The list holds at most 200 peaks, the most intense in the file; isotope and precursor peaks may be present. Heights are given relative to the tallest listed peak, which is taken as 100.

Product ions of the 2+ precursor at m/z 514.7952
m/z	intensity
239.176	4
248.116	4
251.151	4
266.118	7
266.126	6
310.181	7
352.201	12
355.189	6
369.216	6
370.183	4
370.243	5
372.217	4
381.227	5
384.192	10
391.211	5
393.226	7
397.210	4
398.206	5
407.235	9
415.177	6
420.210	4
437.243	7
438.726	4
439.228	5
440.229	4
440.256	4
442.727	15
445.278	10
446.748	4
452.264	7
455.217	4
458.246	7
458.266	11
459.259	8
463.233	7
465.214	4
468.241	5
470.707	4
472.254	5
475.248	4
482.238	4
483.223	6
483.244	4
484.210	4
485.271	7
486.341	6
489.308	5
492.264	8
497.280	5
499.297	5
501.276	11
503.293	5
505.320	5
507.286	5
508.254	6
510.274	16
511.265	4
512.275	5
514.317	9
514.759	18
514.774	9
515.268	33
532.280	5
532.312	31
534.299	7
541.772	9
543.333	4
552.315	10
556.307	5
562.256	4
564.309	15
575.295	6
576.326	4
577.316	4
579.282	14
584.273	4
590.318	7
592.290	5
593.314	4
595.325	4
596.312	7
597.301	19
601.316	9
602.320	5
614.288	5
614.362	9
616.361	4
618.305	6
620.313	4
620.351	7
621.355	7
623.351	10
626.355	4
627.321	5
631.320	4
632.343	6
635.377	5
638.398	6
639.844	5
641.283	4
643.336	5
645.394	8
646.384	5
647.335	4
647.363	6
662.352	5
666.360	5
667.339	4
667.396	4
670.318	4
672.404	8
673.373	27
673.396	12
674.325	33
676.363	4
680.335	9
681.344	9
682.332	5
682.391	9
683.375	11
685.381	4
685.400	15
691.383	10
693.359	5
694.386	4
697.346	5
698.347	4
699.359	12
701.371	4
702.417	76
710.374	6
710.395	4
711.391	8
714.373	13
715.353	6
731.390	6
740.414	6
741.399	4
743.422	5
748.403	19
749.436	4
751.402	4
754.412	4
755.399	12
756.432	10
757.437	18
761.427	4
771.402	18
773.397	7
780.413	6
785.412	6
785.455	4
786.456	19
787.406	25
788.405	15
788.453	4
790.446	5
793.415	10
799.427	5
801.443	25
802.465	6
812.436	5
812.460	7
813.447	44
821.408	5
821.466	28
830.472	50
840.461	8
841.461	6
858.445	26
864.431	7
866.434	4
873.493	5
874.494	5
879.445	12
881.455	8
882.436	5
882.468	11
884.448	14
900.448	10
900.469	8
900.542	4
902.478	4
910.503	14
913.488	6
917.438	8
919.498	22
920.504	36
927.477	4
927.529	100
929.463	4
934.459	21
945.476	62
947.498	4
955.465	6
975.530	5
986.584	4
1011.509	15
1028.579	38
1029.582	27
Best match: TPQGLSNLAK (prob. 99%)
Modified residues: none | Chemical formula: C44H77N13O15 | Monoisotopic mass: 1027.5662 Da | Intensity explained: 25% | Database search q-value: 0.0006 | Organism: Homo sapiens | Observed mass: 1027.576 Da | Residues the ladder does not order: N7-A9
Assignments:
m/z 384.192: b4
m/z 407.235: y8-NH3 2+
m/z 445.278: y4
m/z 497.280: b5
m/z 532.312: y5
m/z 597.301: int. PQGLSN
m/z 645.394: y6
m/z 680.335: b7-H2O
m/z 685.400: y7-NH3
m/z 702.417: y7
m/z 793.415: b8-H2O
m/z 812.460: y8-H2O
m/z 813.447: y8-NH3
m/z 830.472: y8
m/z 882.468: b9
m/z 910.503: y9-NH3
m/z 927.529: y9
m/z 1028.579: prec
m/z 1029.582: prec M+1

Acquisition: Organism(s): Homo sapiens. Experimental condition: material: cerebral cortex; clinical group: chronic traumatic encephalopathy; extract: sarkosyl-insoluble fraction. The proteins were cleaved with trypsin. Tandem mass spectra were obtained on timsTOF Pro.